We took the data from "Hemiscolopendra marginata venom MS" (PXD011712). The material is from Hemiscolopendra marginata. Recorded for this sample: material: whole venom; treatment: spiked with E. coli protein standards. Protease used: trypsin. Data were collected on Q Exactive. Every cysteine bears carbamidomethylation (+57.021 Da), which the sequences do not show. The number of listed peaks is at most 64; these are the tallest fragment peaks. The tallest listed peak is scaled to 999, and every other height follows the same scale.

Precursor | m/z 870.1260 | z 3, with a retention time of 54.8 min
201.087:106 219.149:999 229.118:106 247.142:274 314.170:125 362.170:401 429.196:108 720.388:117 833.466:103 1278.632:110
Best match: FVDLAEIISELTSEEVISQTKEK
Probability: 60%
Ion assignments:
201.09 internal AE
219.15 a2
229.12 internal DL
247.14 b2
314.17 internal LAE
362.17 b3
429.20 internal DLAE
720.39 y6
833.47 y7